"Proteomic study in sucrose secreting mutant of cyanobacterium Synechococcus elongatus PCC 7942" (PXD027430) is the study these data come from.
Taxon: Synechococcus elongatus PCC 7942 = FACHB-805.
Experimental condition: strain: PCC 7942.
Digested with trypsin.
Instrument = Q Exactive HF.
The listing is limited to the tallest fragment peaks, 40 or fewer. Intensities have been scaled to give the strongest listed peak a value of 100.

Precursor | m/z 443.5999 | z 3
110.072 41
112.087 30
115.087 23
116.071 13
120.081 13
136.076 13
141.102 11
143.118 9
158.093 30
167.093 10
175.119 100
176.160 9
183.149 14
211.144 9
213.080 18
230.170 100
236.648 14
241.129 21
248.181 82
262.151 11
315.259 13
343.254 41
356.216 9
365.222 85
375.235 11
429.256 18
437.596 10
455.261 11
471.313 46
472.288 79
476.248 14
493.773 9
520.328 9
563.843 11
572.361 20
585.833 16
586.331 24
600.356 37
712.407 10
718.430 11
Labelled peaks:
- 112.087: imm. R-NH3
- 158.093: y1-NH3
- 175.119: y1
- 183.149: PL-CO internal
- 211.144: PL internal
- 230.170: intact tag
- 236.648: y4^2+
- 262.151: y2
- 315.259: a1
- 343.254: b1
- 356.216: y6-H2O^2+
- 365.222: y6^2+
- 375.235: y3
- 429.256: b5^2+
- 437.596: precursor-H2O^3+
- 455.261: y4-NH3
- 471.313: b2
- 472.288: y4
- 493.773: y8^2+
- 572.361: a3
- 600.356: b3
- 712.407: y6-NH3
Proposed sequence: (tmt)-IQETRPLSR
Reliability: firm
Modifications: a TMT 6/10/11-plex tag on the N-terminus
Elemental formula: C54[13C]4H102N17[15N]O17
Calculated monoisotopic mass: 1327.7775 Da
Precursor error: +0.3 ppm
Intensity explained: 67%
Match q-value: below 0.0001
From protein: Small ribosomal subunit protein uS17 (rpsQ, Q31L16)
Residues: 59-67
Taxon: Synechococcus elongatus
Measured neutral mass: 1327.778 Da
Order not fixed by the main ion series: T4-R5